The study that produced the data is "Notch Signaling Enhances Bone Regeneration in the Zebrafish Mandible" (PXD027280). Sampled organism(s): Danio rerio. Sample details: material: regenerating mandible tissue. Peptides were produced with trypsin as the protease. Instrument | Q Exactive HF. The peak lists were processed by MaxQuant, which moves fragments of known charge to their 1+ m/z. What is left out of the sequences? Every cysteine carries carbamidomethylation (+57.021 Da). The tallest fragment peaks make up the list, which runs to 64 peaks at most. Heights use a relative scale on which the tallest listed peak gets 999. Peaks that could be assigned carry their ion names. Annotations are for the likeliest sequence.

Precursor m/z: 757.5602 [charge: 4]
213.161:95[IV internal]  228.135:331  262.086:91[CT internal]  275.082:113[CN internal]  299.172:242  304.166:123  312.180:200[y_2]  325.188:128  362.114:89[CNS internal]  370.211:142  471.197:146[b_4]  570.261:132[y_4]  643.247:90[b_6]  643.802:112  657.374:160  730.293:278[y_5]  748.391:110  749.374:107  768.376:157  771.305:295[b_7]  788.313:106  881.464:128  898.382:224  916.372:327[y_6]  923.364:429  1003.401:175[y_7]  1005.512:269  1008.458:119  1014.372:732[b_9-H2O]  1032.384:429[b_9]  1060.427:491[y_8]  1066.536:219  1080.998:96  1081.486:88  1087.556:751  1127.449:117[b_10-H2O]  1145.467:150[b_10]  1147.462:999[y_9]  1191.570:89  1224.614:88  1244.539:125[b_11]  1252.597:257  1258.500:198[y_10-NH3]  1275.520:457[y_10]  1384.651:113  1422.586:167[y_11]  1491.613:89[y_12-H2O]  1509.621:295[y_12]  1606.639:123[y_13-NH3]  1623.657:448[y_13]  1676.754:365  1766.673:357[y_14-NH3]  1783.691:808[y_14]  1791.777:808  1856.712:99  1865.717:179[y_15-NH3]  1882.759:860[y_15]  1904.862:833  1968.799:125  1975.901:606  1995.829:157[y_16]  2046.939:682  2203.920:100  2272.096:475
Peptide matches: {"FDAHGDQCTIVCNSFQSGSWCEEHR": "99%"}
Mods: only the fixed ones
Molecular formula: C125H179N39O44S3
Calculated monoisotopic mass: 3026.2130 Da
Backbone bonds with an ion: 17 of 24
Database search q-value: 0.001
From protein: Galectin (lgals2a, Q6TGN5)
Organism: Danio rerio
Precursor neutral mass: 3026.212 Da
Residues the ladder does not order: F1-H4, G5-D6, C8-T9, H24-R25